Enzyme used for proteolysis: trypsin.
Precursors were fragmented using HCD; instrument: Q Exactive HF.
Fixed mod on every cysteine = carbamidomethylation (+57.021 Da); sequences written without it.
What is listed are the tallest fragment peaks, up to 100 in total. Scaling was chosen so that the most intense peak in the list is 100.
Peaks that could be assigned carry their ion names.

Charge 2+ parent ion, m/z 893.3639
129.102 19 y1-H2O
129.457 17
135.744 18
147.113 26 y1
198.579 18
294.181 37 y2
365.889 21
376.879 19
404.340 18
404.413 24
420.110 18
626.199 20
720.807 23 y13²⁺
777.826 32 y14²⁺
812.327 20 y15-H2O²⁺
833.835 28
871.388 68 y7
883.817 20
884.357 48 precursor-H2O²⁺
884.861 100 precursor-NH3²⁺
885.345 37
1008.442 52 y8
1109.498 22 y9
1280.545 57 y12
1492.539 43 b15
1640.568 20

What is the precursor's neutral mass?
With 1.00728 as the proton mass, (m/z − 1.00728) × 2 = 1784.713 Da.

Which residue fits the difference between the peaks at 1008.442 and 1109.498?
The gap comes to 101.056. The residue that fits is threonine (T), residue mass 101.048.

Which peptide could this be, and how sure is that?
GSSNCGGGTHGYNNEFK (confident)

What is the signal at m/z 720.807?
The peak at m/z 720.807 comes from y13²⁺, that is, the last 13 residues (CGGGTHGYNNEFK), charge 2+.

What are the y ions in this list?
y1, y2, y7, y8, y9, y12, y13 and y14.